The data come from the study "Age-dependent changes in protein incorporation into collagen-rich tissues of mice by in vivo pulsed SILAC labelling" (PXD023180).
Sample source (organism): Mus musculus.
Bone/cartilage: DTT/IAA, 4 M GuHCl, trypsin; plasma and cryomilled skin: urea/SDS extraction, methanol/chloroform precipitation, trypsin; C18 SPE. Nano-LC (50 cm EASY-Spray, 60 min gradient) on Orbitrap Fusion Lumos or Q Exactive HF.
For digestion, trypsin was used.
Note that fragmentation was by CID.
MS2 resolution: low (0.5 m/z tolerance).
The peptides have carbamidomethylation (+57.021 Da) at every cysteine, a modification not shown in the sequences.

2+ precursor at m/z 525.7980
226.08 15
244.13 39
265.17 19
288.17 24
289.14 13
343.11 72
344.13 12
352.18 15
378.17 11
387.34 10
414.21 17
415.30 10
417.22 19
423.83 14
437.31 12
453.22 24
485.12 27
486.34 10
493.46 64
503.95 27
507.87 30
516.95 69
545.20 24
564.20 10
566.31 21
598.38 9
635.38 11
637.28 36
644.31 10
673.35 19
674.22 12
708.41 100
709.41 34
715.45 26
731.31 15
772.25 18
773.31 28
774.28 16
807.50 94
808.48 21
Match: NEVAALTAAGK(+6)
Assignment confidence: confident, 99%
Chemical formula: C38[13C]6H77N13O16 | Calculated monoisotopic mass: 1049.5813 Da | Precursor error: +0.2 ppm | Explained intensity: 56% | Cleavages seen: 6 of 10 | Protein: ATP synthase F(1) complex subunit gamma, mitochondrial (Atp5f1c, Q91VR2) | Precursor neutral mass: 1049.581 Da
Fragment assignments: 226.08 = b2-H2O | 244.13 = b2 | 343.11 = b3 | 352.18 = y4 | 414.21 = b4 | 453.22 = y5 | 485.12 = b5 | 516.95 = prec-H2O^2 | 566.31 = y6 | 598.38 = b6 | 637.28 = y7 | 708.41 = y8 | 709.41 = y8 13C | 807.50 = y9 | 808.48 = y9 13C